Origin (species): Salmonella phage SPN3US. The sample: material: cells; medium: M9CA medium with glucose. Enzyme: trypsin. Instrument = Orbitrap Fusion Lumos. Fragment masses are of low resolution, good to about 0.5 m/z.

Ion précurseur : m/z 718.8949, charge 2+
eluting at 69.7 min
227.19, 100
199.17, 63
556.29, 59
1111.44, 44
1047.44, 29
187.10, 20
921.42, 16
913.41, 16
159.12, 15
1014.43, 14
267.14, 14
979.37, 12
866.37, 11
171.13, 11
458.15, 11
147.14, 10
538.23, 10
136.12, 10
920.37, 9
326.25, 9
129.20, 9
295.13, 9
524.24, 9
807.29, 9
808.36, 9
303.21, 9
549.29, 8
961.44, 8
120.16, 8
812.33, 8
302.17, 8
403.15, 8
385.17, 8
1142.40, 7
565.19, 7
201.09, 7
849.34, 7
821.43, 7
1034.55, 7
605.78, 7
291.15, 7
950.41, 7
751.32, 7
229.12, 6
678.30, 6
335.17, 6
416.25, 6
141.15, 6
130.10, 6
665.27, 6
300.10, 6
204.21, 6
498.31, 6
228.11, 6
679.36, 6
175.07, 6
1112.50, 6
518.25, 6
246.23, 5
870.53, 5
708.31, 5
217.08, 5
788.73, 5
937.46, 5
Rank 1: LLVPTTFM(ox)NLSGK
Match confidence: 99%
PTMs: oxidation on M8
Elemental formula: C65H109N15O19S
Precursor mass error: +0.5 ppm
Intensity explained: 51%
Observed mass: 1435.775 Da
Residues the ladder does not order: N9-L10
Fragment ions:
y1	147.14
y2	204.21
y3	291.15
y5	518.25
y6	665.27
y7	812.33
y8	913.41
y9	1014.43
y10	1111.44
y10(2+)	556.29
y11(2+)	605.78
b2	227.19
b3	326.25
b5	524.24
y2-17	187.10
a2	199.17
imm. F	120.16
y10+i	1112.50